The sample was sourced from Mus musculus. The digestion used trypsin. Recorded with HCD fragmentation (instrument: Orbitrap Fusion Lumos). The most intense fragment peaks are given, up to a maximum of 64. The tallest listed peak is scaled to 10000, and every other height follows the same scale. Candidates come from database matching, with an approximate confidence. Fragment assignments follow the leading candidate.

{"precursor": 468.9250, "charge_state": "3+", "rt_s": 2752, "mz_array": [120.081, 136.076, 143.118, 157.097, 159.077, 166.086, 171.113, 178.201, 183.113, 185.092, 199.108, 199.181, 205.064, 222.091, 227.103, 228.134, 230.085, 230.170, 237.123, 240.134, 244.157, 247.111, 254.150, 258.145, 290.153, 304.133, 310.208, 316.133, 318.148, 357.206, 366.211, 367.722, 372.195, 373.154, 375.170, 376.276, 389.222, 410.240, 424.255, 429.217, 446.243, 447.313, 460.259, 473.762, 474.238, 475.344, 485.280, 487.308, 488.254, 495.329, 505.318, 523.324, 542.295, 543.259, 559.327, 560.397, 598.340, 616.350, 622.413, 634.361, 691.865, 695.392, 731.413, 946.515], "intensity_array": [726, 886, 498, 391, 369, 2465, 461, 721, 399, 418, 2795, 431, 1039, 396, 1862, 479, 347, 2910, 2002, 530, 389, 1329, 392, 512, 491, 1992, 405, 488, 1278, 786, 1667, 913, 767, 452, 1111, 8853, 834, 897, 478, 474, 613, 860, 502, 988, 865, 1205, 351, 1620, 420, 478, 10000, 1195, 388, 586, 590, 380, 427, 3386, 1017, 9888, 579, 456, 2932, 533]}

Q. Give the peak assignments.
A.
int. GL-CO 143.118
int. SP-CO 157.097
int. GL 171.113
b_2-CH4SO 183.113
int. SP 185.092
int. PE-CO 199.108
int. M[Oxidation]G 205.064
int. PE 227.103
int. GLG 228.134
cleaved tag 230.170
b_3-CH4SO 240.134
y_2-H2O++ 244.157
b_2 247.111
int. GLS 258.145
b_3 304.133
int. M[Oxidation]GL 318.148
y_4-H2O++ 357.206
y_4++ 366.211
int. M[Oxidation]GLG 375.170
y_1 376.276
b_5-CH4SO 410.240
a_5 446.243
b_5 474.238
y_2-H2O 487.308
y_2 505.318
b_6-CH4SO 523.324
y_3-H2O 616.350
y_3 634.361
y_4 731.413

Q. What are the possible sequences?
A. VM[Oxidation]GLGLSPEEK[TMT6plex]
P(correct): 99%

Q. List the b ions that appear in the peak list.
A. b2, b3 and b5.

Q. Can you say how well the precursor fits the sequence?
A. By calculation the m/z is 468.9250, which means an error of -0.1 ppm.

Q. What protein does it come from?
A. Apoptosis-inducing factor 1, mitochondrial (Aifm1, Q9Z0X1), residues 98 to 108.